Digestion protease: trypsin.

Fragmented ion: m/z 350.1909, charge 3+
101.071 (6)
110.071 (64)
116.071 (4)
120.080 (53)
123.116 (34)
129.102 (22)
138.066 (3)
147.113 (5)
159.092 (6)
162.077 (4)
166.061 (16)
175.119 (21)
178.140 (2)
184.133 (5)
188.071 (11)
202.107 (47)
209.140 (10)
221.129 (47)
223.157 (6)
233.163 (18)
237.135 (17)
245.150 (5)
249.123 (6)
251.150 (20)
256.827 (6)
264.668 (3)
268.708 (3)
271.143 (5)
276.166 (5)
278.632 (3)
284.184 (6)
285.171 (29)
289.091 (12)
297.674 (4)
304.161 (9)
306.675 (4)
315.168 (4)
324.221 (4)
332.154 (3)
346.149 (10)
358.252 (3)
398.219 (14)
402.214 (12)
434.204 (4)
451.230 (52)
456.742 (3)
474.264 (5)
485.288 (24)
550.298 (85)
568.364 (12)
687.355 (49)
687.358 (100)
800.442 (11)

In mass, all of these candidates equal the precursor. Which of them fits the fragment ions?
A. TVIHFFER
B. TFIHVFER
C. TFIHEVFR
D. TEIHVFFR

Option B. Counting the matched b and y ions gives 4 for A, 8 for B, 6 for C and 2 for D.

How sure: 0.99
Fragment ions: {"imm. H": 110.071, "imm. F": 120.080, "y1": 175.119, "HV-CO internal": 209.140, "a2": 221.129, "IH-CO internal": 223.157, "HV internal": 237.135, "b2": 249.123, "IH internal": 251.150, "y2": 304.161, "FIH internal": 398.219, "y3-NH3": 434.204, "y3": 451.230, "y7^2+": 474.264, "y4": 550.298, "y5": 687.358, "y6": 800.442}